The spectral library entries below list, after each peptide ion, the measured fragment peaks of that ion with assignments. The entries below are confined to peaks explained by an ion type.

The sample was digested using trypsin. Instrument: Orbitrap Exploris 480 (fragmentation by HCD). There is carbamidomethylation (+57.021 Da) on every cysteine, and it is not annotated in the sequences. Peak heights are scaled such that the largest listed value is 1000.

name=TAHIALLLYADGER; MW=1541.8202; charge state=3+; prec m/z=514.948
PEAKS
m/z 136.074, intensità 1000 [immonium Y] | m/z 710.303, intensità 716 [y(6)] | m/z 547.242, intensità 657 [y(5)] | m/z 607.351, intensità 521 [b(6)] | m/z 720.432, intensità 512 [b(7)] | m/z 361.180, intensità 493 [y(3)] | m/z 476.204, intensità 384 [y(4)] | m/z 494.268, intensità 254 [b(5)] |
m/z 175.117, intensità 186 [y(1)] | m/z 833.514, intensità 181 [b(8)] | m/z 823.387, intensità 160 [y(7)] | m/z 207.111, intensità 103 [internal YA-CO] | m/z 310.148, intensità 96 [b(3)] | m/z 423.233, intensità 91 [b(4)] | m/z 579.359, intensità 70 [a(6)] | m/z 249.158, intensità 68 [internal LY-CO] |
m/z 692.442, intensità 56 [a(7)] | m/z 589.341, intensità 55 [b(6)-H2O] | m/z 235.106, intensità 53 [internal YA] | m/z 355.655, intensità 52 [y(6)++] | m/z 702.422, intensità 51 [b(7)-H2O] | m/z 157.132, intensità 42 [internal IA-CO] | m/z 185.127, intensità 38 [internal IA] | m/z 277.153, intensità 34 [internal LY] |
m/z 805.518, intensità 32 [a(8)]
Match confidence: very strong

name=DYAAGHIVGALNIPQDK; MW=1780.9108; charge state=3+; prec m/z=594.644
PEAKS
m/z 251.100, intensità 1000 [a(2)] | m/z 487.247, intensità 865 [y(4)] | m/z 279.095, intensità 224 [b(2)] | m/z 136.074, intensità 182 [immonium Y] | m/z 1054.577, intensità 146 [y(10)] | m/z 714.370, intensità 137 [y(6)] | m/z 752.410, intensità 128 [y(15)++] | m/z 337.159, intensità 120 [internal AAGH] |
m/z 262.137, intensità 97 [y(2)] | m/z 600.331, intensità 96 [y(5)] | m/z 226.116, intensità 94 [internal PQ] | m/z 341.142, intensità 91 [internal PQD] | m/z 1182.577, intensità 89 [b(12)] | m/z 884.418, intensità 86 [b(9)] | m/z 615.250, intensità 83 [b(6)] | m/z 728.331, intensità 79 [b(7)] |
m/z 379.205, intensità 79 [internal AGHI] | m/z 1068.533, intensità 77 [b(11)] | m/z 147.111, intensità 68 [y(1)] | m/z 200.138, intensità 62 [internal LN-CO] | m/z 129.101, intensità 59 [y(1)-H2O] | m/z 350.132, intensità 58 [b(3)] | m/z 1167.661, intensità 56 [y(11)] | m/z 266.122, intensità 54 [internal AGH] |
m/z 228.133, intensità 54 [internal LN]
Match confidence: very strong

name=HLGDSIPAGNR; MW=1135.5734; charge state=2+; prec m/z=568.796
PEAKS
m/z 886.429, intensità 1000 [y(9)] | m/z 251.148, intensità 606 [b(2)] | m/z 223.153, intensità 596 [a(2)] | m/z 999.513, intensità 432 [y(10)] | m/z 714.383, intensità 261 [y(7)] | m/z 514.269, intensità 242 [y(5)] | m/z 559.785, intensità 122 [parent-H2O++] | m/z 829.406, intensità 72 [y(8)] |
m/z 423.195, intensità 66 [b(4)] | m/z 497.242, intensità 59 [y(5)-NH3] | m/z 290.159, intensità 58 [b(3)-H2O] | m/z 175.117, intensità 54 [y(1)] | m/z 623.307, intensità 51 [b(6)] | m/z 605.298, intensità 47 [b(6)-H2O] | m/z 627.350, intensità 36 [y(6)] | m/z 510.227, intensità 28 [b(5)] |
m/z 595.314, intensità 27 [a(6)] | m/z 492.213, intensità 24 [b(5)-H2O] | m/z 869.406, intensità 21 [y(9)-NH3] | m/z 308.171, intensità 20 [b(3)] | m/z 868.417, intensità 20 [y(9)-H2O] | m/z 346.180, intensità 15 [y(3)]
Match confidence: very strong

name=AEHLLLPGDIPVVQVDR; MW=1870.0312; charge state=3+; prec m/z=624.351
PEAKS
m/z 812.454, intensità 1000 [y(7)] | m/z 677.395, intensità 487 [b(6)] | m/z 406.731, intensità 467 [y(7)++] | m/z 616.336, intensità 464 [y(5)] | m/z 564.306, intensità 339 [b(5)] | m/z 270.108, intensità 274 [internal PGD] | m/z 169.132, intensità 221 [internal PV-CO] | m/z 197.127, intensità 205 [internal PV] |
m/z 946.489, intensità 201 [b(9)] | m/z 517.268, intensità 165 [y(4)] | m/z 451.227, intensità 147 [b(4)] | m/z 715.401, intensità 132 [y(6)] | m/z 175.117, intensità 105 [y(1)] | m/z 1059.570, intensità 93 [b(10)]
Match confidence: very strong

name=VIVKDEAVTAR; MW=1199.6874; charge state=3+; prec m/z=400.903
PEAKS
m/z 761.373, intensità 1000 [y(7)] | m/z 185.163, intensità 932 [a(2)] | m/z 445.238, intensità 655 [y(8)++] | m/z 347.202, intensità 644 [y(3)] | m/z 175.118, intensità 368 [y(1)] | m/z 494.772, intensità 322 [y(9)++] | m/z 213.158, intensità 285 [b(2)] | m/z 889.466, intensità 276 [y(8)] |
m/z 446.272, intensità 272 [y(4)] | m/z 646.349, intensità 216 [y(6)] | m/z 517.301, intensità 203 [y(5)] | m/z 373.169, intensità 179 [internal KDE] | m/z 372.185, intensità 163 [y(7)-H2O++] | m/z 246.155, intensità 120 [y(2)] | m/z 755.427, intensità 113 [b(7)] | m/z 551.317, intensità 100 [y(10)++] |
m/z 343.198, intensità 99 [internal VKD]
Match confidence: very strong

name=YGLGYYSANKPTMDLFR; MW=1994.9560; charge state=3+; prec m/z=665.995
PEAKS
m/z 136.074, intensità 1000 [immonium Y] | m/z 879.426, intensità 573 [y(7)] | m/z 221.090, intensità 283 [b(2)] | m/z 831.894, intensità 274 [y(14)++] | m/z 916.939, intensità 209 [y(16)++] | m/z 435.269, intensità 164 [y(3)] | m/z 721.853, intensità 159 [y(12)++] | m/z 193.097, intensità 102 [a(2)] |
m/z 1121.554, intensità 99 [y(9)] | m/z 440.215, intensità 98 [y(7)++] | m/z 640.323, intensità 97 [y(11)++] | m/z 681.336, intensità 91 [y(5)] | m/z 175.119, intensità 86 [y(1)]
Match confidence: very strong